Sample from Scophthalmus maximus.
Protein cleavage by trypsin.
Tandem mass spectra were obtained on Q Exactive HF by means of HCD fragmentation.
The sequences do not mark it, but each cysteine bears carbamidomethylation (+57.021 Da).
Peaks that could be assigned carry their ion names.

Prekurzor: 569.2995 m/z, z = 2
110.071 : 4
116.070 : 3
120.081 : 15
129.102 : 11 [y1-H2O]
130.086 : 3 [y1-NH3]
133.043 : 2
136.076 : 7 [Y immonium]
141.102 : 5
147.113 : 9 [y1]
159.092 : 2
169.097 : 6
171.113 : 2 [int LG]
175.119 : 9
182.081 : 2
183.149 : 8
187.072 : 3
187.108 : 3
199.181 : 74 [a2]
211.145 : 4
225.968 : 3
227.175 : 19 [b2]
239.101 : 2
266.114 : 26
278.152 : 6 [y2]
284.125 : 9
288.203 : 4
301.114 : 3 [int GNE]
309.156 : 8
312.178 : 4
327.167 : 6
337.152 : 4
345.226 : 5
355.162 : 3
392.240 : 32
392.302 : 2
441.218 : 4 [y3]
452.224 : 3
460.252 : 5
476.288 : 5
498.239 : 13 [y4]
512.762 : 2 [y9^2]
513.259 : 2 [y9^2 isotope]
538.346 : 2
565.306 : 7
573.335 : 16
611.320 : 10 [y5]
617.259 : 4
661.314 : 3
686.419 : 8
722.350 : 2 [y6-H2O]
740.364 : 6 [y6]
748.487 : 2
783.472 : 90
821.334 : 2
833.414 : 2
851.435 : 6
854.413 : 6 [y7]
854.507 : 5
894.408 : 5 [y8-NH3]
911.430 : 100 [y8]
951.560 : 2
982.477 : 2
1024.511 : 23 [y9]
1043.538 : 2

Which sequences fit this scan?
- LLGNELGYMK [90%]

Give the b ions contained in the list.
b2.

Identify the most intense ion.
That's y8 at m/z 911.430, in other words the last 8 residues (GNELGYMK), charge 1+.